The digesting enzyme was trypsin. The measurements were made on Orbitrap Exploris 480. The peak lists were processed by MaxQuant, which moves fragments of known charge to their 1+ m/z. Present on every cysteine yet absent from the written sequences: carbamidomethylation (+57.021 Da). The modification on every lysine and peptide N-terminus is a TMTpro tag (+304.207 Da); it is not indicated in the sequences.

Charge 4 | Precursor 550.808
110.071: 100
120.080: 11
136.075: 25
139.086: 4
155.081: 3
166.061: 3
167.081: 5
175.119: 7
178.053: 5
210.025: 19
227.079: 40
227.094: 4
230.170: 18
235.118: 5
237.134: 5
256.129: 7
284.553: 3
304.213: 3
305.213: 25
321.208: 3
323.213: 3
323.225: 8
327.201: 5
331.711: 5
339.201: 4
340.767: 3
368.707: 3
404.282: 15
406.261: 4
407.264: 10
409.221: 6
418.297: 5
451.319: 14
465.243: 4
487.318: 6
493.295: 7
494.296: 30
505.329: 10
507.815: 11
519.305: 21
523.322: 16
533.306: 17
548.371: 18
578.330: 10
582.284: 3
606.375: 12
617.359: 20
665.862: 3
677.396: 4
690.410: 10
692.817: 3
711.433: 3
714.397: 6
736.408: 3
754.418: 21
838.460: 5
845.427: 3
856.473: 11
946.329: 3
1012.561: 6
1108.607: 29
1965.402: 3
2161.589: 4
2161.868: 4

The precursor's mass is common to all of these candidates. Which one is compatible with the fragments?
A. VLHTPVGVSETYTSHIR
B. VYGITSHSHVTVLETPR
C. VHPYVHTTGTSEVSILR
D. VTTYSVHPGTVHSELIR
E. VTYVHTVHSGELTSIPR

Best fit: D

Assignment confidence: 99%
Explained peaks: {"y1+ +R": 175.12, "y5+": 617.36, "y6+ +H": 754.42, "y10+": 1108.61, "b1+ +V": 404.28, "b2+ +T": 505.33, "b3+ +T": 606.38, "b5+ +YS": 856.47, "y6-H2O+": 736.41, "y6-H2O++": 368.71, "b2-H2O+": 487.32, "b5-H2O+": 838.46, "int PGT": 256.13, "imm(H)": 110.07, "imm(Y)": 136.08, "cleaved tag": 305.21}